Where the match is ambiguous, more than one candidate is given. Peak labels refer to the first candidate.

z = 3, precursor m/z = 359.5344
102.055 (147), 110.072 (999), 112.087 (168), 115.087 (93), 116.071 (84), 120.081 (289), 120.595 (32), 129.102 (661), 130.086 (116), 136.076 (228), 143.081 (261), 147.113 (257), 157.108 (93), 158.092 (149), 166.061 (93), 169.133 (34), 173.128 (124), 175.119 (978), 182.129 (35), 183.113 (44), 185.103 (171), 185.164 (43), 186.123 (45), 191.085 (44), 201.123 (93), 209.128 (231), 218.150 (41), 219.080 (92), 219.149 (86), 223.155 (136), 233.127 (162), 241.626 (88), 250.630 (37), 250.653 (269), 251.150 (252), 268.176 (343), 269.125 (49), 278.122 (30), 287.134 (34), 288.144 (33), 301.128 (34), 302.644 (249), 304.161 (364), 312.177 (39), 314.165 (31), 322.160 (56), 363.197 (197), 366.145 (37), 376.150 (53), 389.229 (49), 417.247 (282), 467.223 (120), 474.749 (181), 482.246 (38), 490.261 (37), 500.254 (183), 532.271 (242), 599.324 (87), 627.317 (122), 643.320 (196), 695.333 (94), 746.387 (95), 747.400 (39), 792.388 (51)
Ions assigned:
102.055: immonium E
112.087: immonium R-NH3
136.076: immonium Y
157.108: y1-H2O
158.092: y1-NH3
175.119: y1
209.128: y3^2
268.176: b2-NH3
287.134: y2-NH3
304.161: y2
322.160: b5-NH3^2
376.150: int PYD
417.247: y3
474.749: y7^2
532.271: y4
643.320: b5-NH3
695.333: y5
792.388: y6
Suggested sequence: KRPYDIER [0.99]
PTMs: none | Formula: C47H77N15O14 | Error: +3.6 ppm | Share of listed intensity explained: 39% | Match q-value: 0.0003 | Protein's organism: Neurospora crassa | Observed mass: 1075.581 Da

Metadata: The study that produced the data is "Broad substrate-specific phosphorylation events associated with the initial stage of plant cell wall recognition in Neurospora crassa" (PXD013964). Taxonomy: Neurospora crassa. Experimental condition: strain: FGSC 2489; genotype: wild type; medium: Vogel's salts, pre-grown on 2% sucrose; treatment: glucomannodextrins; dose: 2 mM; time: 2 minute. The proteins had been digested by trypsin. Spectra from Q Exactive.